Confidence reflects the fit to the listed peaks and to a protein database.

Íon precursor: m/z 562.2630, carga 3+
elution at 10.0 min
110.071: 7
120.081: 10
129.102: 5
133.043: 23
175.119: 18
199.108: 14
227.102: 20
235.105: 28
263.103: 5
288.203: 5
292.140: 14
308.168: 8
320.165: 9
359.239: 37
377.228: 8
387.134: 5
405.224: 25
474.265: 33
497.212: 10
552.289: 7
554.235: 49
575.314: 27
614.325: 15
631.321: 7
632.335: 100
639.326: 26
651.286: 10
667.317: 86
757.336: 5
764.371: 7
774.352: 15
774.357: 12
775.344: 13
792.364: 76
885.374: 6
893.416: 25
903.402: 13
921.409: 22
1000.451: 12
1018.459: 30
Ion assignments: 175.119 -> y1, 288.203 -> y2, 359.239 -> y3, 474.265 -> y4, 575.314 -> y5, 632.335 -> y6, 792.364 -> y7, 921.409 -> y8, 1018.459 -> y9, 263.103 -> b2, 497.212 -> b4, 554.235 -> b5, 667.317 -> b6, 764.371 -> b7, 893.416 -> b8, 614.325 -> y6-H2O, 774.357 -> y7-H2O, 775.344 -> y7-NH3, 903.402 -> y8-H2O, 1000.451 -> y9-H2O, 235.105 -> a2, 639.326 -> a6, 199.108 -> int PE-CO, 227.102 -> int PE, 292.140 -> int PHG, 308.168 -> int HGI, 387.134 -> int PEC(cam), 405.224 -> int PHGI, 631.321 -> int PHGIPE, 110.071 -> immonium H, 120.081 -> immonium F, 133.043 -> immonium C(cam)
Best match: DFPHGIPEC(cam)GTDALR
P(correct): 99%
Calculated monoisotopic mass: 1683.7675 Da | Share of listed intensity explained: 92% | Observed mass: 1683.767 Da | Order not fixed by the main ion series: D1-F2, P3-H4

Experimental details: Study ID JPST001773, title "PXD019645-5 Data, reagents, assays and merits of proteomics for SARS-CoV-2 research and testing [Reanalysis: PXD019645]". The digestion used trypsin. Data were collected on Orbitrap Fusion Lumos.